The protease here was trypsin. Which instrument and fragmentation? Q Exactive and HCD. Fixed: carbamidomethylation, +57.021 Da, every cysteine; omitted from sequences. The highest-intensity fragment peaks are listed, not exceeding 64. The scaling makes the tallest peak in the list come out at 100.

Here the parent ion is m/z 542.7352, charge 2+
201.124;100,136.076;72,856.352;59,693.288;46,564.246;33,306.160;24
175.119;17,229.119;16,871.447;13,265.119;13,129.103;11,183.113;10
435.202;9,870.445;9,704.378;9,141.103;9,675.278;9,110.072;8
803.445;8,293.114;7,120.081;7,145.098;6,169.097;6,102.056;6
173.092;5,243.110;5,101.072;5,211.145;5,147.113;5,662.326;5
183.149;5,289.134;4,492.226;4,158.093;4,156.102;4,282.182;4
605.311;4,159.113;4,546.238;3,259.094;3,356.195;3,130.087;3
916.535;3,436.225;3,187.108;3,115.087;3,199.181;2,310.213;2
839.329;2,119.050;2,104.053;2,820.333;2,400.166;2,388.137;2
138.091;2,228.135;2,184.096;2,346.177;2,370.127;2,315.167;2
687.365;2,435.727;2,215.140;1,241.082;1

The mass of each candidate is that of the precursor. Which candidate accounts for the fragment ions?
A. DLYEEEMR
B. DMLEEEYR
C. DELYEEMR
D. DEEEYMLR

It's A: DLYEEEMR.

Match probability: 0.99
Ions assigned:
102.06  Imm-E
104.05  Imm-M
136.08  Imm-Y
158.09  y1-NH3
175.12  y1
201.12  a2
229.12  b2
241.08  internal-EE-H2O
259.09  internal-EE
265.12  internal-YE-CO
289.13  y2-NH3
293.11  internal-YE
306.16  y2
370.13  internal-EEE-H2O
388.14  internal-EEE
435.20  y3
546.24  y4-H2O
564.25  y4
675.28  y5-H2O
693.29  y5
839.33  y6-NH3
856.35  y6